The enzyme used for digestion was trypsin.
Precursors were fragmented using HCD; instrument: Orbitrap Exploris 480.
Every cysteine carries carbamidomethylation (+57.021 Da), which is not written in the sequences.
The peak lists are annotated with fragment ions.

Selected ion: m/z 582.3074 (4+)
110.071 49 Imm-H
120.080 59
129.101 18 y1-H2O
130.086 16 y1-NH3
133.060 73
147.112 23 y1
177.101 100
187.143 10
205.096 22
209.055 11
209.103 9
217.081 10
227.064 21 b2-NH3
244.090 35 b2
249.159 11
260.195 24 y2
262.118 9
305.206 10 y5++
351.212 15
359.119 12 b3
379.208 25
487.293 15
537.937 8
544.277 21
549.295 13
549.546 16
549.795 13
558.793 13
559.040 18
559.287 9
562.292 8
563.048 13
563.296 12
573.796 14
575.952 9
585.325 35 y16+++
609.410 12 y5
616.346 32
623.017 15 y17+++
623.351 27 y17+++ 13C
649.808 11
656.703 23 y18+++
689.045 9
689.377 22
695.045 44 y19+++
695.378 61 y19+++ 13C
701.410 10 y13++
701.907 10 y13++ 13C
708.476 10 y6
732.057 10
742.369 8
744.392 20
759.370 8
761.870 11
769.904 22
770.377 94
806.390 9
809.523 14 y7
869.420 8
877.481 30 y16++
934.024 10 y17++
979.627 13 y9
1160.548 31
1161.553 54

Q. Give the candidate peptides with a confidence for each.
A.
1. DQDTLSQHGIHDGLTVHLVIK (confident, 99%)